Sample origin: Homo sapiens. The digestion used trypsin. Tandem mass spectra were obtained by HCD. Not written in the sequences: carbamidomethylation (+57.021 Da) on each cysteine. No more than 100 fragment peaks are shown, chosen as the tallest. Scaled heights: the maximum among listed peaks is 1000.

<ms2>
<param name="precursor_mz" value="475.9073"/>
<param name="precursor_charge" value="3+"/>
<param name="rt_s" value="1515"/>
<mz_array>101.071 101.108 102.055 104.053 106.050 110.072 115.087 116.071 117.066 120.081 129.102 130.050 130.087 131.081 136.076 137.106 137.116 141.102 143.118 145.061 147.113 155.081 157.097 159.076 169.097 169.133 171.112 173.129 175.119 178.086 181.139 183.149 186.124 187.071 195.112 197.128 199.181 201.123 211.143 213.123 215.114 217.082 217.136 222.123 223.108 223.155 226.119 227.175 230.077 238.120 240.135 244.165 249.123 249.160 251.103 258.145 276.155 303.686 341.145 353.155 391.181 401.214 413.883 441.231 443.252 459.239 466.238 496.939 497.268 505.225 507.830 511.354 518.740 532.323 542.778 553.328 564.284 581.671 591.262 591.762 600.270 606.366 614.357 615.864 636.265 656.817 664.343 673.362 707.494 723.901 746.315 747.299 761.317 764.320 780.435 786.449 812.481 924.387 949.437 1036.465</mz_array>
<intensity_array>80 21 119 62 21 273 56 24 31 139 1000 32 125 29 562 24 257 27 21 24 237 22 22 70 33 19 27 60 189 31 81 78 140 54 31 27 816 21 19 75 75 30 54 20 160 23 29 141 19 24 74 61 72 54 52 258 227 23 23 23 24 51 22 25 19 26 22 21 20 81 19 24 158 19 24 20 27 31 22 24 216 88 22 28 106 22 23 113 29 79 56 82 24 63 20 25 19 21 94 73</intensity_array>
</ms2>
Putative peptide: LIYSGKQMNDEK
How sure: firm, 99%
Not ruled out: n/a
Calculated monoisotopic mass: 1424.6970 Da
Mass error: +2.2 ppm
Explained intensity: 62%
Protein match: Ubiquitin-like protein NEDD8 (NEDD8, Q15843)
Order taken from the database: G5-K6
Peaks accounted for: 147.113 (y1 +K) | 276.155 (y2 +E) | 391.181 (y3 +D) | 505.225 (y4 +N) | 636.265 (y5 +M) | 764.320 (y6 +Q) | 949.437 (y8 +GK) | 1036.465 (y9 +S) | 518.740 (y9++) | 600.270 (y10++ +Y) | 656.817 (y11++ +I) | 227.175 (b2 +LI) | 129.102 (y1-H2O) | 130.087 (y1-NH3) | 258.145 (y2-H2O) | 746.315 (y6-H2O) | 747.299 (y6-NH3) | 591.262 (y10-H2O++) | 591.762 (y10-NH3++) | 199.181 (a2) | 117.066 (internal SG-CO) | 145.061 (internal SG) | 186.124 (internal GK) | 223.108 (internal YS-CO) | 230.077 (internal ND) | 251.103 (internal YS) | 401.214 (internal SGKQ) | 101.071 (Q immonium) | 101.108 (K immonium) | 102.055 (E immonium) | 104.053 (M immonium) | 136.076 (Y immonium)